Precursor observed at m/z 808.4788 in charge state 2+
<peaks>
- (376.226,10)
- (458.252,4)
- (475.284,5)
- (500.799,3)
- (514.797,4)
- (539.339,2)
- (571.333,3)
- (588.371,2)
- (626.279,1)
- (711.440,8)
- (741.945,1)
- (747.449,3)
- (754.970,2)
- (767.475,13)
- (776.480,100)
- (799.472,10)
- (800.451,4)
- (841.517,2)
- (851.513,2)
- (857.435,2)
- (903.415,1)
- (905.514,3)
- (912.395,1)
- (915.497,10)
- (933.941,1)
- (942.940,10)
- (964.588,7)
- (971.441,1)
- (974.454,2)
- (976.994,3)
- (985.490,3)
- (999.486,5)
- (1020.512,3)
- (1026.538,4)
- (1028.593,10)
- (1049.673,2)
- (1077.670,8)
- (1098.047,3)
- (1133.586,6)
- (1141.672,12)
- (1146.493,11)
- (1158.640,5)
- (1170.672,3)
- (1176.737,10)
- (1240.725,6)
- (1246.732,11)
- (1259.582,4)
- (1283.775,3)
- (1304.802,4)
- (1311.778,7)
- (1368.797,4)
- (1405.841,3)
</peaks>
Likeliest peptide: MKKSIETPLLLNTK
Est. probability: 90%
Modified residues: none
Molecular formula: C72H130N18O21S
Mass error: +3.2 ppm
Backbone bonds with an ion: 4 of 13
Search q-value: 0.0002
Measured neutral mass: 1614.943 Da
Order not fixed by the main ion series: M1-P8, L11-N12, T13-K14
Peak identities: 458.25 = b8 2+, 475.28 = y4, 514.80 = b9 2+, 571.33 = b10 2+, 588.37 = y5, 799.47 = parent-H2O 2+, 915.50 = b8, 1028.59 = b9, 1141.67 = b10, 1368.80 = b12

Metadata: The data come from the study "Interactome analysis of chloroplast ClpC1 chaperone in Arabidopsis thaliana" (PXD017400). This sample is of Arabidopsis thaliana origin. Recorded for this sample: material: rosette leaf, StrepTactin affinity eluate. Enzymatic digestion was performed using trypsin. The mass spectrometer used for acquisition was Q Exactive.